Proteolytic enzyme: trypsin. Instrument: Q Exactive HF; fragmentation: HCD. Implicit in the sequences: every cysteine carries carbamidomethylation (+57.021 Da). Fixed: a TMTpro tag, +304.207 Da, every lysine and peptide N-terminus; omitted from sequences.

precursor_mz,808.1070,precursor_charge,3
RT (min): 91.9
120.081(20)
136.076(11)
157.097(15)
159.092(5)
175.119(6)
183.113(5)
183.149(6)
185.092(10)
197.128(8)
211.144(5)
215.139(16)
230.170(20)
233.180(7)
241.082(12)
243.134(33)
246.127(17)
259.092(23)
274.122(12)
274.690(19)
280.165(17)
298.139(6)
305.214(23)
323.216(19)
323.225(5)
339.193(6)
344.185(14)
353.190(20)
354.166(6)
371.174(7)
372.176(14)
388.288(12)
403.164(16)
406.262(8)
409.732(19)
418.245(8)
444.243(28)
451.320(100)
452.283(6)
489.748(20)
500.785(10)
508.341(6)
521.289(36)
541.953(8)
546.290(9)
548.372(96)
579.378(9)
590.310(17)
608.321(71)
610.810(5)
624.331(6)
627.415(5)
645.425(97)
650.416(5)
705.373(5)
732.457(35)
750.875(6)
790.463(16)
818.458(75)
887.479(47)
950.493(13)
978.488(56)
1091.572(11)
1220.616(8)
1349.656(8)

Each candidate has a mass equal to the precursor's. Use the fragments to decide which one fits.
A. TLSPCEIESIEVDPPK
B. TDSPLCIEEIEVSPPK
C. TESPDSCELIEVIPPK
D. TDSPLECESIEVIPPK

TDSPLCIEEIEVSPPK, labeled B. Compare the matched b and y ions: 6 for A, 15 for B, 6 for C and 10 for D.

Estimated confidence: 99%
Matched peaks:
mz,ion
451.320,y1
548.372,y2
274.690,y2²⁺
645.425,y3
323.216,y3²⁺
732.457,y4
406.262,b1
521.289,b2
608.321,b3
705.373,b4
818.458,b5
978.488,b6
1091.572,b7
1220.616,b8
1349.656,b9
627.415,y3-H2O
590.310,b3-H2O
790.463,a5
950.493,a6
157.097,int(SP-CO)
183.149,int(PL-CO)
185.092,int(SP)
211.144,int(PL)
215.139,int(IE-CO)
241.082,int(EE-H2O)
243.134,int(IE)
246.127,int(LC-CO)
259.092,int(EE)
274.122,int(LC)
354.166,int(IEE-H2O)
371.174,int(PLC)
372.176,int(IEE)
403.164,int(CIE)
305.214,whole tag